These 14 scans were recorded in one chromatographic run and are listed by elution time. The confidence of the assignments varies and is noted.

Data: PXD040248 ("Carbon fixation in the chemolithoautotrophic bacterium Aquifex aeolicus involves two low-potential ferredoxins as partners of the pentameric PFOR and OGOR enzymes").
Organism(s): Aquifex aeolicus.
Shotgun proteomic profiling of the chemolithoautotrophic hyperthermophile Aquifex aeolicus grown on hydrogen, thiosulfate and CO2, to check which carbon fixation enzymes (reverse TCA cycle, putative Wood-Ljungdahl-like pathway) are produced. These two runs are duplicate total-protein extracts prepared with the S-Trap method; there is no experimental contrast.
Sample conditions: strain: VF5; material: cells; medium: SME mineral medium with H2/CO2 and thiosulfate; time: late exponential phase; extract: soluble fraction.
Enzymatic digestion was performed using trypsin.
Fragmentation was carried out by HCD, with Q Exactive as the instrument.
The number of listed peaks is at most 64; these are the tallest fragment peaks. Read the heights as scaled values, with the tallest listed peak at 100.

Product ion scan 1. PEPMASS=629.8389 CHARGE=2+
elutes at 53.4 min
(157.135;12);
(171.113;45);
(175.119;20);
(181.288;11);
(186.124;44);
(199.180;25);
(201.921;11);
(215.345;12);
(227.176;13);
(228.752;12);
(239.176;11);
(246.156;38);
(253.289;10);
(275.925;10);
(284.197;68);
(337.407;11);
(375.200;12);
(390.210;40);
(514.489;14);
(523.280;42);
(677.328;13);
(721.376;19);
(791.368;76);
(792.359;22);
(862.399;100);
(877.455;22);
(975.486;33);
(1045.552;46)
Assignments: b2 (171.11) | y1 (175.12) | int. LI-CO (199.18) | int. LI (227.18) | b3 (284.20) | y3 (390.21) | y6 (677.33) | y8 (791.37) | y9 (862.40) | y10 (975.49)
Best match: AVLIAGGTAN(+0.98)NTR [very likely]

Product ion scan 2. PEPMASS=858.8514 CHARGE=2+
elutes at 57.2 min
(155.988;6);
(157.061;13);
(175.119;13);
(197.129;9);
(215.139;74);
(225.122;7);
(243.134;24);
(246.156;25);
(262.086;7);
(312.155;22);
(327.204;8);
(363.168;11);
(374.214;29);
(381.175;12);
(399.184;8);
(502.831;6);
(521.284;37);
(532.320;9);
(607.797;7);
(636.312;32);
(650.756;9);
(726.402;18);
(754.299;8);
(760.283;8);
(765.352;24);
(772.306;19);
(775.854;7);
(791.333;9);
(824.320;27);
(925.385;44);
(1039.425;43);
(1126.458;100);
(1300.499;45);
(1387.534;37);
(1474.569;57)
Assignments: y1 (175.12) | a2 (215.14) | b2-H2O (225.12) | b2 (243.13) | y2 (246.16) | int. SC(+71.04) (262.09) | b3-H2O (312.16) | y3 (374.21) | b4-H2O (399.18) | y4 (521.28) | y5 (636.31) | y10++ (650.76) | y6 (765.35) | y7 (925.39) | y8 (1039.43) | y9 (1126.46) | y10 (1300.50) | y11 (1387.53) | y12 (1474.57)
Best match: EISSC(+71.04)SNC(+57.02)EDFQAR [very likely]

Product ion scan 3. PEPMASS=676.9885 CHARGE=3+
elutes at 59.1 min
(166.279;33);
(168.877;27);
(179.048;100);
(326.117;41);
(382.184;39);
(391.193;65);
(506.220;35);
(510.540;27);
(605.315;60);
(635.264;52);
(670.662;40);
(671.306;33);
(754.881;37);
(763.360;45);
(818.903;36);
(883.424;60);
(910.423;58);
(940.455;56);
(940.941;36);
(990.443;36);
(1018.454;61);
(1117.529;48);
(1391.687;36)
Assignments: y6++ (382.18) | y3 (391.19) | y4 (506.22) | y5 (635.26) | y6 (763.36) | y14++ (818.90) | y15++ (883.42) | y7 (910.42) | y16++ (940.46) | b9 (1018.45) | b10 (1117.53)
Best match: FNEEGREGVVFKEDSER selected as M+2 [near certain]

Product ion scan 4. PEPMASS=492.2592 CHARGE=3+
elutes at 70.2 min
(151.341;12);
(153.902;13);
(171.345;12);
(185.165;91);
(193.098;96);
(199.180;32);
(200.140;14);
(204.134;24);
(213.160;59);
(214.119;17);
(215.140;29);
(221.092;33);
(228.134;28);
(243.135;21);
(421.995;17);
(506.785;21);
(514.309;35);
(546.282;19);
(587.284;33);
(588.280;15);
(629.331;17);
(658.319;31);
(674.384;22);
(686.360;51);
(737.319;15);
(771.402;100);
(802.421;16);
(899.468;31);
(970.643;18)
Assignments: a2 (193.10) | int. IN-CO (200.14) | int. NV (214.12) | int. EI-CO (215.14) | b2 (221.09) | int. IN (228.13) | int. EI (243.14) | y9++ (506.79) | y4 (514.31) | y5 (629.33) | y6 (686.36) | b7-H2O (771.40) | y8 (899.47)
Best match: GYEIINVGN(+0.98)NKPR [very likely]; GYEIINVGNN(+0.98)KPR [long shot]
Positional isomers that this scan does not fully resolve.

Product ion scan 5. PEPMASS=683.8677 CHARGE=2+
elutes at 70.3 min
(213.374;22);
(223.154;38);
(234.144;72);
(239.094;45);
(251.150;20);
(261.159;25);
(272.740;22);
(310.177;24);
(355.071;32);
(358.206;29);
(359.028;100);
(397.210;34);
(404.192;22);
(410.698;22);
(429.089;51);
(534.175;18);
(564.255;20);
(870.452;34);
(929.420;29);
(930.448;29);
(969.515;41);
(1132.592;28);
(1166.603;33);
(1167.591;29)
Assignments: y2 (234.14) | y3 (397.21) | b8 (870.45) | b9 (969.52) | b10 (1132.59) | y10 (1166.60)
Best match: KAGEEILEVYSK selected as M+1 [likely]

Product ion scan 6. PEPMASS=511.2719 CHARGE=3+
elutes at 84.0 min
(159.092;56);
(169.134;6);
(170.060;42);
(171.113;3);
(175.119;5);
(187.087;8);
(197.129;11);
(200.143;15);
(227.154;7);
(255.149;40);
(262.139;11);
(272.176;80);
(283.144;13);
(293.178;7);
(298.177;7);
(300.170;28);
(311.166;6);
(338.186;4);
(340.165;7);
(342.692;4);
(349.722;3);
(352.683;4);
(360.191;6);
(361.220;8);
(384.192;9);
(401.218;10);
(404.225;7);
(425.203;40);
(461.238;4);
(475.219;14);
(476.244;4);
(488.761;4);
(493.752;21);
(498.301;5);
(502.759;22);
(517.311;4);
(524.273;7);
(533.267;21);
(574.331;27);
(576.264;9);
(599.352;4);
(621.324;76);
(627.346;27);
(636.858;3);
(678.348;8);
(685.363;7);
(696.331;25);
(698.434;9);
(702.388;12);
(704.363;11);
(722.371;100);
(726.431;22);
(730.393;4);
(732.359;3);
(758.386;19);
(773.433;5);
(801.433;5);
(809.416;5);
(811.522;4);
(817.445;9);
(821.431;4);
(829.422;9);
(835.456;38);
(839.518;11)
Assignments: y1 (175.12) | y6-H2O++ (342.69) | y3 (404.23) | b4 (498.30) | y4 (517.31) | y5 (574.33) | a5 (599.35) | b5 (627.35) | y6-NH3 (685.36) | y6 (702.39) | a6 (730.39) | b6 (758.39) | y7 (773.43) | a7 (801.43) | b7 (829.42)
Best match: RIVEEMAQGLTQR selected as M+1 [very likely]

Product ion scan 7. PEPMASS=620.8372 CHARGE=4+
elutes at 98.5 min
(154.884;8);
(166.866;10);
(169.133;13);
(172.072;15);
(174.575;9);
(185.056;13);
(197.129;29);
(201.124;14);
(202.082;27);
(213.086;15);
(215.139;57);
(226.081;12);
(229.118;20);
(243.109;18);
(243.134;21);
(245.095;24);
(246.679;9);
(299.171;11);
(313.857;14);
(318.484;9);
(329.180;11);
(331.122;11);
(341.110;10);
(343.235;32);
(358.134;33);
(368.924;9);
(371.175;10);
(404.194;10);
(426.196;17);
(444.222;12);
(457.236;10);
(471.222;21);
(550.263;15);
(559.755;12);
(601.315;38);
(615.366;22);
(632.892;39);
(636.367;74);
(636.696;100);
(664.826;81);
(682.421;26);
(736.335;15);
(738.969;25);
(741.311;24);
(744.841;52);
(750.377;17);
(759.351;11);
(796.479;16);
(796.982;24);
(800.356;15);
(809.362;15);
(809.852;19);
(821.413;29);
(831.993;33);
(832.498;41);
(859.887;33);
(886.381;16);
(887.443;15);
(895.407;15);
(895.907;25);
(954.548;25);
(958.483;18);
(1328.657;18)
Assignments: a2 (215.14) | b2 (243.13) | int. SNE (331.12) | y3 (343.24) | b4-H2O (426.20) | y11++ (632.89) | y17+++ (636.37) | y17+++ 13C (636.70) | y12++ (682.42) | y13++ (738.97) | y14++ (796.48) | y14++ 13C (796.98) | y15++ (831.99) | y15++ 13C (832.50)
Best match: ELSNEPM(+15.99)ADLVVRPVDNLKPVK selected as M+1 [very likely]

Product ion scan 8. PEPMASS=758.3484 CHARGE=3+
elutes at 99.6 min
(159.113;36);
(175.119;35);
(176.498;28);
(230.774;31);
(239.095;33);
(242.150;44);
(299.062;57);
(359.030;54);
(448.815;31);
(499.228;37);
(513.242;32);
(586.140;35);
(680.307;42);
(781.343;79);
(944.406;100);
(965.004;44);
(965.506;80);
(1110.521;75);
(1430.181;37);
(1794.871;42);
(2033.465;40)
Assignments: b5-H2O (499.23) | b6 (680.31) | b7 (781.34) | b8 (944.41) | y9 (1110.52)
Best match: RSDGTYTYFASDIAYHYNK selected as M+1 [toss-up]

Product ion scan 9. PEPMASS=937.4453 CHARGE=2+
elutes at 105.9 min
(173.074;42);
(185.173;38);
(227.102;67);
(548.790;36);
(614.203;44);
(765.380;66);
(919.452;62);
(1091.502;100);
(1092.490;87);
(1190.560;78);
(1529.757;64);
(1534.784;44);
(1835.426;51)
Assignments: int. PE (227.10) | y14++ (765.38) | y8 (919.45) | y10 (1091.50) | y11 (1190.56) | y14 (1529.76)
Best match: EGSAPEIVGDGGILC(+57.02)E(+14.02)EK [long shot]; EGSAPEIVGDGGILC(+57.02)EE(+14.02)K [long shot]
Positional isomers that this scan does not fully resolve.

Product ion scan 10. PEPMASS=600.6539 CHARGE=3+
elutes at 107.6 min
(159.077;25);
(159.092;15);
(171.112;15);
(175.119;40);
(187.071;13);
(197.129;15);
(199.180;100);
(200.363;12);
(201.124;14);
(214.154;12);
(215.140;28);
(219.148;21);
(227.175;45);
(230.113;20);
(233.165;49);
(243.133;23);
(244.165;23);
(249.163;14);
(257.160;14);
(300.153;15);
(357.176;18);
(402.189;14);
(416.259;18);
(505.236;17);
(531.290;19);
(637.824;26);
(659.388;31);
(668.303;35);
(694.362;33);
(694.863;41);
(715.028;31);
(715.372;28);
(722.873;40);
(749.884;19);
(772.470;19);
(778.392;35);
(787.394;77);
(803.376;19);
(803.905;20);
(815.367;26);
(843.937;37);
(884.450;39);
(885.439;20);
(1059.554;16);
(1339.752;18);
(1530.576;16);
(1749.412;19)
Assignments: int. EG-CO (159.08) | int. GL (171.11) | y1 (175.12) | int. EG (187.07) | a2 (199.18) | int. LE-CO (215.14) | b2 (227.18) | int. LE (243.13) | int. LEG (300.15) | int. DLQ (357.18) | y3 (416.26) | y4 (531.29) | y10++ (637.82) | y5 (659.39) | y11++ (694.36) | y11++ 13C (694.86) | y12++ (722.87) | y6 (772.47) | y13-H2O++ (778.39) | y13++ (787.39) | y14++ (843.94) | y8 (1059.55)
Best match: ILEGLNTDD(+57.02)LKDLQR [toss-up]; ILEGLNTD(+57.02)DLKDLQR [long shot]
Positional isomers that this scan does not fully resolve.

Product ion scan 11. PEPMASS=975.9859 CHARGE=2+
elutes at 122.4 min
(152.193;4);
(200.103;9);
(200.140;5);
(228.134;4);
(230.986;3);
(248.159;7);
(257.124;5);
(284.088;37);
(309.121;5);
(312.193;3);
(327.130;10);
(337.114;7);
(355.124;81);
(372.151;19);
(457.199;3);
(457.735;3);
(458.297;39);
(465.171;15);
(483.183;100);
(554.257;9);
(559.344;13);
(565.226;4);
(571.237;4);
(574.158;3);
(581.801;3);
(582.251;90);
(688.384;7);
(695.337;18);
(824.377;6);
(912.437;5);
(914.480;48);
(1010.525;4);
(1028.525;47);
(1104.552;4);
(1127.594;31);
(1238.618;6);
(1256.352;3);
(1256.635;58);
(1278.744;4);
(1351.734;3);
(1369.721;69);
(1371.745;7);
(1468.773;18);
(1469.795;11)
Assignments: int. AQ (200.10) | int. QV-CO (200.14) | int. QV (228.13) | y2 (248.16) | int. GAQ (257.12) | b3 (284.09) | int. TPI (312.19) | a4 (327.13) | b4-H2O (337.11) | b4 (355.12) | y4 (458.30) | b5-H2O (465.17) | b5 (483.18) | a6 (554.26) | y5 (559.34) | b6-NH3 (565.23) | b6 (582.25) | y6 (688.38) | b7 (695.34) | b8 (824.38) | y8 (914.48) | y9 (1028.53) | y10 (1127.59) | y11-H2O (1238.62) | y11 (1256.64) | y12 (1369.72)
Best match: EN(-17.03)GAQVIEVNPEETPITK [likely]

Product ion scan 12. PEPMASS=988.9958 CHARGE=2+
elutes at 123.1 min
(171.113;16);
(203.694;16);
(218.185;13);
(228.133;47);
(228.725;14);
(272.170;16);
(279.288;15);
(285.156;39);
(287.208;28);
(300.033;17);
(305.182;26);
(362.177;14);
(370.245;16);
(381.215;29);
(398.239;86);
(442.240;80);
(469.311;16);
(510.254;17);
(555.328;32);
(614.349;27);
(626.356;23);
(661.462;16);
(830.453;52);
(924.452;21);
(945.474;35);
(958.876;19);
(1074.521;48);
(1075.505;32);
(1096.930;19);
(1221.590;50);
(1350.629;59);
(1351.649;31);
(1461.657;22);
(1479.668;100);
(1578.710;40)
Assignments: b2 (171.11) | int. VQ (228.13) | int. GVQ (285.16) | y3 (305.18) | a4 (370.25) | b4-NH3 (381.22) | b4 (398.24) | y4 (442.24) | y5 (555.33) | b6 (626.36) | y8 (830.45) | y9 (945.47) | y10 (1074.52) | y11 (1221.59) | b12 (1350.63) | y13-H2O (1461.66) | y13 (1479.67)
Best match: LGVQVEEFEDGFAIHGTK selected as M+1 [near certain]

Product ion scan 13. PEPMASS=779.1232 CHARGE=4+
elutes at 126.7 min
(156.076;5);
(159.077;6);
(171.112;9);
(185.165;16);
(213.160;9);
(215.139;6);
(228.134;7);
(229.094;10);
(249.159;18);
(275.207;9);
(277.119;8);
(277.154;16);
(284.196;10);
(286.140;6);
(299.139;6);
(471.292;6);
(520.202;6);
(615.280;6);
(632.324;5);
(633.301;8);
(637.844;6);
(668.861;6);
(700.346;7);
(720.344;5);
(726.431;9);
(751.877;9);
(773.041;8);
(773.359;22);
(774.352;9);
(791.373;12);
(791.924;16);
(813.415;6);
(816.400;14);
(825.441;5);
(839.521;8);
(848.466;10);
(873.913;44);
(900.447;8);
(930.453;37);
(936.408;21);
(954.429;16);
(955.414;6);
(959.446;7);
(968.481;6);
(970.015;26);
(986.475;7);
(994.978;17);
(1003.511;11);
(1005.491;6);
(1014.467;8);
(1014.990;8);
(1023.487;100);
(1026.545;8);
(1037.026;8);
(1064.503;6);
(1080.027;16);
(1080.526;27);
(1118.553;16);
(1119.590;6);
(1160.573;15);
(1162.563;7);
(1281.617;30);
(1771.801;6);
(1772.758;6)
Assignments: int. GT (159.08) | int. LG (171.11) | int. TI (215.14) | int. YL-CO (249.16) | y2 (275.21) | int. YL (277.15) | b6-H2O (615.28) | y12++ (751.88) | b8-H2O (773.36) | y13++ (816.40) | y14++ (873.91) | y15++ (930.45) | b9-H2O (936.41) | b9 (954.43) | y16-NH3++ (986.48) | y16++ (994.98) | b10-CH4SO (1003.51) | y17++ (1023.49) | y18++ (1080.03) | y18++ 13C (1080.53) | y22-NH3++ (1281.62)
Best match: LSEM(+15.99)GVGTYLGELDEETDRGYYETIKK selected as M+1 [very likely]

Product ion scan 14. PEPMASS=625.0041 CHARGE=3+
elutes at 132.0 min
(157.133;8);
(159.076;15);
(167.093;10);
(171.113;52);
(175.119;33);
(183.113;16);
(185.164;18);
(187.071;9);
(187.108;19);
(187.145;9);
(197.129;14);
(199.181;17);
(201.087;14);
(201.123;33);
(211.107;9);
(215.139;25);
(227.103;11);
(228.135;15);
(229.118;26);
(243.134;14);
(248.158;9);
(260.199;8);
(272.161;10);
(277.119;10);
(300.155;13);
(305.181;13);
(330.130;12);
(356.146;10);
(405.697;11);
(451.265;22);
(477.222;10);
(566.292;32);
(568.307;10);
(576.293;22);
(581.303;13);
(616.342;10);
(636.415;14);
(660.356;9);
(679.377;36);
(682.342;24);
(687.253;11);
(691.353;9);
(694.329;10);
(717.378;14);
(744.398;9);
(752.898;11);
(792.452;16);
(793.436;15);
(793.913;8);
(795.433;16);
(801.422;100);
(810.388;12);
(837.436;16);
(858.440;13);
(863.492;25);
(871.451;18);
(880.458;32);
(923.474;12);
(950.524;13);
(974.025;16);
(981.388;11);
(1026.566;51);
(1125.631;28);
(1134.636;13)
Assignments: int. GT (159.08) | b2 (171.11) | y1 (175.12) | int. LD-CO (201.12) | int. LD (229.12) | b3 (272.16) | y3 (451.27) | int. PANH(+57.02) (477.22) | y4 (566.29) | y10++ (660.36) | y5 (679.38) | y11++ (717.38) | y12++ (752.90) | y6 (792.45) | y13++ (801.42) | y7 (863.49) | y15-H2O++ (871.45) | y15++ (880.46) | y8 (1026.57) | y9 (1125.63)
Best match: IGTPANH(+57.02)VYALLDYLR [likely]